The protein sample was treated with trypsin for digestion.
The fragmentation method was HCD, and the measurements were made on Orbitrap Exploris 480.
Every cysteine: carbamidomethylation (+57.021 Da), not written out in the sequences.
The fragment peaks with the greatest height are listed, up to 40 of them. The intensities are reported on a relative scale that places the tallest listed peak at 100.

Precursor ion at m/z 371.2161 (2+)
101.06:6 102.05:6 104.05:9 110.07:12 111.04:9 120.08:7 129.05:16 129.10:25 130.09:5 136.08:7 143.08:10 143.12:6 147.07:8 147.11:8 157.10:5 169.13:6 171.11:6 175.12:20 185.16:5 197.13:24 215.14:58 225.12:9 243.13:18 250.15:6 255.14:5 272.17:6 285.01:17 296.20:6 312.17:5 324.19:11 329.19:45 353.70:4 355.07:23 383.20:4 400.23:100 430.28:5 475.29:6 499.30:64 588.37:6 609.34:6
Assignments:
- a1, 102.05
- internal VA-CO, 143.12
- internal VA, 171.11
- y1, 175.12
- a2, 215.14
- b2-H2O, 225.12
- b2, 243.13
- y5²⁺, 250.15
- y2-NH3, 255.14
- y2, 272.17
- y3-NH3, 312.17
- b3-H2O, 324.19
- y3, 329.19
- y4-NH3, 383.20
- y4, 400.23
- y5, 499.30
Match: ELVAGPR (confident, 99%)
Elemental formula: C32H56N10O10
Precursor error: -0.6 ppm
Explained intensity: 61%
Cleavages seen: 5 of 6
Observed mass: 740.418 Da
Residues whose order the peaks leave open: E1-L2